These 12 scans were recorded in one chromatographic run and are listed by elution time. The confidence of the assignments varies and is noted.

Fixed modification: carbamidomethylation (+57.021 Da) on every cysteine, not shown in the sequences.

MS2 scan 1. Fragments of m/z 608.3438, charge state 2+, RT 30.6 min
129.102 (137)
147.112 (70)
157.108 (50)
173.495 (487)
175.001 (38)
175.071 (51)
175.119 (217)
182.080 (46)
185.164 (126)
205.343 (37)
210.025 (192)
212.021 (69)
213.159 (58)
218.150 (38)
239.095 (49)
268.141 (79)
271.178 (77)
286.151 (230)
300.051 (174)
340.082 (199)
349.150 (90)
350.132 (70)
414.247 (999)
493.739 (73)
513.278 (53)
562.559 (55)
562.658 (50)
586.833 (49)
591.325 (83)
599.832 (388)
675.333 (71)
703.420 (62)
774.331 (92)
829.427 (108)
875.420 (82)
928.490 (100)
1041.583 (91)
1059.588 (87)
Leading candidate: RVQESTQVLR (almost certain)
Calculated monoisotopic mass: 1214.6731 Da
Share of listed intensity explained: 24%
Measured neutral mass: 1214.673 Da
Peak assignments: y1 175.119 | y2-NH3 271.178 | b4 513.278 | precursor-NH3++ 599.832 | y6 703.420 | b7 829.427 | b8 928.490 | b9 1041.583 | y9 1059.588

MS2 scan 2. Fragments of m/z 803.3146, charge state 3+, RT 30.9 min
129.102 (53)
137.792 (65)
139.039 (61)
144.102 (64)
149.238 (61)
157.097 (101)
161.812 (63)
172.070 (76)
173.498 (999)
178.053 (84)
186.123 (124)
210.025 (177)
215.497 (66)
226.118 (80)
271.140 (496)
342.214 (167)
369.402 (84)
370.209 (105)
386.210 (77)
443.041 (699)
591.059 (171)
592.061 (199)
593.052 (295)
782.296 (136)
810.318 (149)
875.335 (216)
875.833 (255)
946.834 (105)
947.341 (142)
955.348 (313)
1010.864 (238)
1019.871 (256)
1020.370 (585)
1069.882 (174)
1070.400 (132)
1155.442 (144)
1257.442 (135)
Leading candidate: VGNVECGEGHFCHDNQTCCK (highly likely)
Calculated monoisotopic mass: 2406.9198 Da
Share of listed intensity explained: 45%
Measured neutral mass: 2406.922 Da
Peak assignments: a2 129.102 | b2 157.097 | b3 271.140 | a4 342.214 | b4 370.209 | y12++ 782.296 | y6 810.318 | y14++ 875.335 | y14++ iso1 875.833 | y15-NH3++ 946.834 | y15-NH3++ iso1 947.341 | y15++ 955.348 | y16-H2O++ 1010.864 | y16++ 1019.871 | y16++ iso1 1020.370

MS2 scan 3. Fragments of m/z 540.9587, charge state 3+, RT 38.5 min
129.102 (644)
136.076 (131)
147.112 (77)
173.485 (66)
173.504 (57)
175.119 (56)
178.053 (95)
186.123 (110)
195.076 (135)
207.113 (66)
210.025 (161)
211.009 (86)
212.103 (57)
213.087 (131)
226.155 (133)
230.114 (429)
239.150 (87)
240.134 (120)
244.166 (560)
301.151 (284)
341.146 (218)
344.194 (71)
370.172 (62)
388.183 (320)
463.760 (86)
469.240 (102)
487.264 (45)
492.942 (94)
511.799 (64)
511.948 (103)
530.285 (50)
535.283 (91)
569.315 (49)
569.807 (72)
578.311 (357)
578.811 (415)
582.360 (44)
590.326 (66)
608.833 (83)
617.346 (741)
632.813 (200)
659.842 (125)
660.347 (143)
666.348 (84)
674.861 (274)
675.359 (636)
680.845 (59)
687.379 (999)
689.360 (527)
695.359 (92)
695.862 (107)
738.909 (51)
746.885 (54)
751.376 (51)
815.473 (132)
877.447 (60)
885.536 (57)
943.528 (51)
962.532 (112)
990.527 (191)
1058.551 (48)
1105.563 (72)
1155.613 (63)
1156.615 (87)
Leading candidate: SGKDPNHFRPAGLPK (almost certain)
Calculated monoisotopic mass: 1619.8532 Da
Share of listed intensity explained: 39%
Measured neutral mass: 1619.854 Da
Peak assignments: y1-H2O 129.102 | y1 147.112 | y2-H2O 226.155 | y2 244.166 | b4-H2O 370.172 | b4 388.183 | y13+++ 492.942 | y9++ 511.799 | y14+++ 511.948 | precursor-NH3+++ 535.283 | y6 582.360 | y11-NH3++ 608.833 | y11++ 617.346 | b12++ 632.813 | y12-NH3++ 666.348 | y12++ 674.861 | b13-NH3++ 680.845 | b13++ 689.360 | y13++ 738.909 | y8 885.536
Apparently also in the isolation window: TQAYPDQKPGTSGLR/3 at m/z 540.28, with y1 175.119 | b2 230.114 | b3 301.151 | y6 590.326 | y7 687.379 | y8 815.473 | y9 943.528 | y11 1155.613

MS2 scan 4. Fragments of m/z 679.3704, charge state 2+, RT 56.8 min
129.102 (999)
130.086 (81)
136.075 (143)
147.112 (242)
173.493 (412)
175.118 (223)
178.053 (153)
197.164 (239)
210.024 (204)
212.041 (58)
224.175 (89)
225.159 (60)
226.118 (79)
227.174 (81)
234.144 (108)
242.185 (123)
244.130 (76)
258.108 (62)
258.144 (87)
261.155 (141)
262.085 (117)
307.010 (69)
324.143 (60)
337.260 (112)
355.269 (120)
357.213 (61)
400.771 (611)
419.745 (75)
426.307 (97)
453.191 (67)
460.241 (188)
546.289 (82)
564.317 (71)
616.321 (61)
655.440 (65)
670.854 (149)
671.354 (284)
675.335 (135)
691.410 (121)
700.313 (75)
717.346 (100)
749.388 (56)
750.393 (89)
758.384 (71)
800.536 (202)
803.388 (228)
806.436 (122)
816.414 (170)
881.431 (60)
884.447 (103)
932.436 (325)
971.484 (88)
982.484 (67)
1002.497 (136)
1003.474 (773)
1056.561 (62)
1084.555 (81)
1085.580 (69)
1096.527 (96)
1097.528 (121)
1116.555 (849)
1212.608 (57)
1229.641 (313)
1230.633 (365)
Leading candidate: KLLAEQEELER (almost certain)
Calculated monoisotopic mass: 1356.7249 Da
Share of listed intensity explained: 38%
Measured neutral mass: 1356.726 Da
Peak assignments: y1 175.118 | b2-H2O 224.175 | b2-NH3 225.159 | b2 242.185 | b3-H2O 337.260 | b3 355.269 | b4 426.307 | y4 546.289 | precursor-NH3++ 670.854 | y5 675.335 | y6 803.388 | y7 932.436 | y8 1003.474 | y9 1116.555 | y10-NH3 1212.608 | y10 1229.641 | y10 iso1 1230.633

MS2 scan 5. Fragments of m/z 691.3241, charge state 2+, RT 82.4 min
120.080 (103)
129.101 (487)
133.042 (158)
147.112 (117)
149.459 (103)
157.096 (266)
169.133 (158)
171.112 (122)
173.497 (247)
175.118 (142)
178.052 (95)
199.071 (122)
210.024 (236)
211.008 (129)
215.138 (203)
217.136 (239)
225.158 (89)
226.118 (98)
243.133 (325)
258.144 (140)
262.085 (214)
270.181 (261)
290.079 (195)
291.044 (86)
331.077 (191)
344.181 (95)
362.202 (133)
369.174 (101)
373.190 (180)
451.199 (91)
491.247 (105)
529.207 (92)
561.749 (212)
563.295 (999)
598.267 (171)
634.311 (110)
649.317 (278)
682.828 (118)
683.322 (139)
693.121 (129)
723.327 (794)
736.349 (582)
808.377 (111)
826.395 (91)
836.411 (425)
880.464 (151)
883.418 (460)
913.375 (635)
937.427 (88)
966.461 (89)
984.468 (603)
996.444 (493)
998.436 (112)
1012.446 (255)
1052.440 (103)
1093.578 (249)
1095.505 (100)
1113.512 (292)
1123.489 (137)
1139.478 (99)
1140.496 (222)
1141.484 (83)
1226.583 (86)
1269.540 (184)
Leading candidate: CEGGVDAALQYAK (about even)
Measured neutral mass: 1380.634 Da
Peak assignments: y1-H2O 129.101 | a1 133.042 | y1 147.112 | a2 262.085 | b2 290.079
Apparently also in the isolation window: GVLETFSGTETNK/2 at m/z 691.84, with b2 157.096 | b3 270.181 | y3 362.202 | y4 491.247 | y6 649.317 | y7 736.349 | y8 883.418 | y9 984.468 | y10 1113.512 | y11 1226.583

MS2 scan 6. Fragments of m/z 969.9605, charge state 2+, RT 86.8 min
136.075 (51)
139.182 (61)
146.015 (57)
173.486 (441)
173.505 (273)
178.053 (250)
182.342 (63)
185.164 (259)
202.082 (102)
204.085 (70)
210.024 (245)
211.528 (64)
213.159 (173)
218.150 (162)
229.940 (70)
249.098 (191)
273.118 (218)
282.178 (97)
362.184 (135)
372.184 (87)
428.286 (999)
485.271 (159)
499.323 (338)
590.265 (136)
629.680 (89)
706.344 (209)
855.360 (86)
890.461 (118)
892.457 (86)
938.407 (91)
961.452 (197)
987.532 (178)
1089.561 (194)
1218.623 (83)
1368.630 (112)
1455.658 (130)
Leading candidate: [Gln->pyro-Glu]-QHLNNMEAQLASQSTQR (highly likely)
Calculated monoisotopic mass: 1937.9014 Da
Share of listed intensity explained: 20%
Measured neutral mass: 1937.906 Da
Peak assignments: b2 249.098 | b3 362.184 | b5 590.265 | y6 706.344 | y8 890.461 | precursor-NH3++ 961.452 | y10 1089.561 | y11 1218.623

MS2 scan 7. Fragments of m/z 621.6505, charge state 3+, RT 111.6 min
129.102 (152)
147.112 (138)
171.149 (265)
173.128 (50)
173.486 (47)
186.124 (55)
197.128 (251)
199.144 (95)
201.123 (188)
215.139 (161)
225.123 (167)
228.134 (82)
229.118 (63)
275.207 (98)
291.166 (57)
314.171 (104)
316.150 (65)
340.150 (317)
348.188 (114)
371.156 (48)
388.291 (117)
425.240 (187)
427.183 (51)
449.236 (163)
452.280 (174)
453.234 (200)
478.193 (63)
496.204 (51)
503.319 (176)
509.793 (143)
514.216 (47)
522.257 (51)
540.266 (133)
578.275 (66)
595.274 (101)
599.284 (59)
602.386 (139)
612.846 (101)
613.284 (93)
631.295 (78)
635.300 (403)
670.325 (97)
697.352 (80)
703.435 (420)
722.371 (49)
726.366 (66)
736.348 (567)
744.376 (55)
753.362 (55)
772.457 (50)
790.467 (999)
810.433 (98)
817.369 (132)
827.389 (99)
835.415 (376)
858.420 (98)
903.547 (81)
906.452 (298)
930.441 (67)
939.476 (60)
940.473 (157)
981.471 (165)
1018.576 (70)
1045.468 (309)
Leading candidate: EIDSSVLNVAVTGETGSGK (almost certain)
Calculated monoisotopic mass: 1861.9269 Da
Share of listed intensity explained: 38%
Measured neutral mass: 1861.930 Da
Peak assignments: y1-H2O 129.102 | y1 147.112 | y2-H2O 186.124 | a2 215.139 | y5++ 225.123 | y3 291.166 | int. IDS 316.150 | b3-H2O 340.150 | y4 348.188 | b4-H2O 427.183 | y5 449.236 | b5-H2O 514.216 | y6 578.275 | b6-H2O 613.284 | b6 631.295 | y7 635.300 | b7-H2O 726.366 | y8 736.348 | b7 744.376 | y9 835.415 | b8 858.420 | y10 906.452 | b9-H2O 939.476
Apparently also in the isolation window: DLKPENILLDEEGHIK/3 at m/z 621.67, with b2 229.118 | b6 697.352 | b7 810.433 | y7 827.389 | y8 940.473

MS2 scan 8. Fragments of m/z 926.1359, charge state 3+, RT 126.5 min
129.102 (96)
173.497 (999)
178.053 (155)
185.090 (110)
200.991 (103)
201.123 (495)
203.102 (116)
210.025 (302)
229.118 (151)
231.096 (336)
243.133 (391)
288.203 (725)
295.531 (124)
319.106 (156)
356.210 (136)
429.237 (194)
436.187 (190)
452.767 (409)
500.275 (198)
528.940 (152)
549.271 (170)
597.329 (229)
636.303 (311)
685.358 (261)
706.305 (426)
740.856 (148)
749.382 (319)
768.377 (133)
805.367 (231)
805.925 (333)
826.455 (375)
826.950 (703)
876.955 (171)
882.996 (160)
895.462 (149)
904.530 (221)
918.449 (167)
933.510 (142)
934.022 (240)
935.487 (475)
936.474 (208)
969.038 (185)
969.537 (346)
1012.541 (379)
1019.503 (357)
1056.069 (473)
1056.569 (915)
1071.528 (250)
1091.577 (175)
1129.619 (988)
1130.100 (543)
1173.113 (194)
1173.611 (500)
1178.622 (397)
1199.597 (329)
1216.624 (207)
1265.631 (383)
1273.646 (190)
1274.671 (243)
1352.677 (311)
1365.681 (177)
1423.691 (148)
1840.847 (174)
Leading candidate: TENSSFSSATLPRPGDPGAPPLPPDLR (almost certain)
Calculated monoisotopic mass: 2775.3828 Da
Share of listed intensity explained: 42%
Measured neutral mass: 2775.386 Da
Peak assignments: a2 203.102 | b2 231.096 | y2 288.203 | y8++ 452.767 | y4 500.275 | y5 597.329 | y16++ 826.455 | y16++ iso1 826.950 | y17++ 882.996 | y8 904.530 | y18++ 933.510 | y19++ 969.038 | y19++ iso1 969.537 | y20++ 1012.541 | y21++ 1056.069 | y21++ iso1 1056.569 | y11 1129.619 | y23++ 1173.113 | y23++ iso1 1173.611 | y24++ 1216.624 | y25++ 1273.646
Apparently also in the isolation window: SLVEASSSGVSVLSLCEK/2 at m/z 926.47, with b2 201.123 | y3 436.187 | y4 549.271 | y5 636.303 | y6 749.382 | y8 935.487 | y10 1091.577 | y12 1265.631 | y13 1352.677

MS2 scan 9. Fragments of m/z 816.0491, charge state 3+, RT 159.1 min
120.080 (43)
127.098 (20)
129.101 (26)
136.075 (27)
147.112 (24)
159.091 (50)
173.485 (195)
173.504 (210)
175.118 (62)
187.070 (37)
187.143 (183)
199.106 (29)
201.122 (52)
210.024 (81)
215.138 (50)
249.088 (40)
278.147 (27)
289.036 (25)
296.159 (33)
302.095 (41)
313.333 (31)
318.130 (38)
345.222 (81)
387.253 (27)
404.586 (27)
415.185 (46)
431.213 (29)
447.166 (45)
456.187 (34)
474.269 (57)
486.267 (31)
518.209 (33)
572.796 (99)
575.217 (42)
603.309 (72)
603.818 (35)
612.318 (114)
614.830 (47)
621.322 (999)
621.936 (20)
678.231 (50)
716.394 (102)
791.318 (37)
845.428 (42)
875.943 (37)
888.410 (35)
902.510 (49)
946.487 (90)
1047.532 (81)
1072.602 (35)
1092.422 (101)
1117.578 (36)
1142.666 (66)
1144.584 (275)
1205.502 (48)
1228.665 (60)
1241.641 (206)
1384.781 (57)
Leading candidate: WMEACLGEDLPPTTELEEGLR (almost certain)
Calculated monoisotopic mass: 2445.1192 Da
Share of listed intensity explained: 63%
Measured neutral mass: 2445.125 Da
Peak assignments: imm(W) 159.091 | y1 175.118 | int. GE 187.070 | int. PT 199.106 | int. PPT 296.159 | b2 318.130 | y3 345.222 | int. LGED 415.185 | b3 447.166 | y4 474.269 | b4 518.209 | y10++ 572.796 | y5 603.309 | y11-H2O++ 612.318 | y11++ 621.322 | b5 678.231 | y6 716.394 | b6 791.318 | y7 845.428 | y16-H2O++ 875.943 | y8 946.487 | y9 1047.532 | b9 1092.422 | y10 1144.584 | b10 1205.502 | y11 1241.641

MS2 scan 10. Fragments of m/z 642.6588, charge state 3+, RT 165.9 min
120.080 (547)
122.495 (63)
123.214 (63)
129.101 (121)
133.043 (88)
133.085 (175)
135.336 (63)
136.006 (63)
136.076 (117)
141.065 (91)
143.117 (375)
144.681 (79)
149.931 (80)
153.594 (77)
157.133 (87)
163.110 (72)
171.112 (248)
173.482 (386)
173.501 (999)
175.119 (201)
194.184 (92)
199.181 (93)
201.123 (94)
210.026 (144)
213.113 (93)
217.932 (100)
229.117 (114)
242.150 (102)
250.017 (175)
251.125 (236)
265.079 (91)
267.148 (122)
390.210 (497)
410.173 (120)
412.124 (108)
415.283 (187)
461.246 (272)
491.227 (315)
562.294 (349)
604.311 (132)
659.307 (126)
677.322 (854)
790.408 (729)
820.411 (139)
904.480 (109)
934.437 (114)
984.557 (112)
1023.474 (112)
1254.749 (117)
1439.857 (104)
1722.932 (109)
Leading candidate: AVFFDLDNTLIDTAGASR (highly likely)
Calculated monoisotopic mass: 1924.9531 Da
Share of listed intensity explained: 46%
Measured neutral mass: 1924.955 Da
Peak assignments: imm(F) 120.080 | a2 143.117 | b2 171.112 | y1 175.119 | int. DL-CO 201.123 | int. DL 229.117 | y4 390.210 | int. FFD 410.173 | y5 461.246 | y6 562.294 | y7-H2O 659.307 | y7 677.322 | y8 790.408 | b9 1023.474

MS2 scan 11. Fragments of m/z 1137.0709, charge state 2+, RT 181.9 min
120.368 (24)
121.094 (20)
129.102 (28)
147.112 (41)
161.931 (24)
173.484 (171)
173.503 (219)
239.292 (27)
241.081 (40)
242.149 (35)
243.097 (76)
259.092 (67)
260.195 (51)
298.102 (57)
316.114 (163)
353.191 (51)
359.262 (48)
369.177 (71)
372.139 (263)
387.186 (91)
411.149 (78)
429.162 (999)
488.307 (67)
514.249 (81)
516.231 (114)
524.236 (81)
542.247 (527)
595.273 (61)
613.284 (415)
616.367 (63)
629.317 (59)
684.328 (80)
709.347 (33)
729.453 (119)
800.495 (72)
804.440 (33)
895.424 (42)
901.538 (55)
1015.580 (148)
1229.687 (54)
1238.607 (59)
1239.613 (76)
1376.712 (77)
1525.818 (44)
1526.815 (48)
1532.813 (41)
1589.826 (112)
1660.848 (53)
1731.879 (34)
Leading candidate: [Acetyl]-AEEGIAAGGVM[Oxidation]DVNTALQEVLK (almost certain)
Calculated monoisotopic mass: 2272.1257 Da
Share of listed intensity explained: 79%
Measured neutral mass: 2272.127 Da
Peak assignments: y1-H2O 129.102 | y1 147.112 | int. EE-H2O 241.081 | int. LQ 242.149 | b2 243.097 | int. EE 259.092 | y2 260.195 | int. EEG-H2O 298.102 | int. EEG 316.114 | y3 359.262 | b3 372.139 | b4-H2O 411.149 | b4 429.162 | y4 488.307 | a5 514.249 | b5-H2O 524.236 | b5 542.247 | b6-H2O 595.273 | b6 613.284 | y5 616.367 | b7 684.328 | y6 729.453 | y7 800.495 | y8 901.538 | y9 1015.580 | y11 1229.687 | y12 1376.712 | y15-CH4SO 1525.818 | y15-CH4SO iso1 1526.815 | y14 1532.813 | y15 1589.826 | y16 1660.848 | y17 1731.879

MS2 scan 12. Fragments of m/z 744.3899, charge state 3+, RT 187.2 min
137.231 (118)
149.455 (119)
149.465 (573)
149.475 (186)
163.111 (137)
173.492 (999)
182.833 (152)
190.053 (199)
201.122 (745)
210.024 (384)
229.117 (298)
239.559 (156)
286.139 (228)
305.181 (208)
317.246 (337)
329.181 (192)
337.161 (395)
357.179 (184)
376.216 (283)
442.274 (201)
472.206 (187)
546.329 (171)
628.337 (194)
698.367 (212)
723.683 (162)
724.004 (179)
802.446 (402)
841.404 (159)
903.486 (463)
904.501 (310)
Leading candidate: DLGADIIVDMATLTGAQGIATGK (highly likely)
Calculated monoisotopic mass: 2230.1515 Da
Share of listed intensity explained: 42%
Measured neutral mass: 2230.148 Da
Peak assignments: a2 201.122 | b2 229.117 | b3 286.139 | y3 305.181 | y7-NH3++ 329.181 | b4 357.179 | y4 376.216 | b5 472.206 | y6 546.329 | b7 698.367 | y9 802.446 | y10 903.486

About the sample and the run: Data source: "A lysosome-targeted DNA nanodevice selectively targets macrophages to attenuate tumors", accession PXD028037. Sample origin: Mus musculus. Proteins were proteolysed with trypsin. The mass spectrometer used was Orbitrap Fusion Lumos, with HCD as the fragmentation method.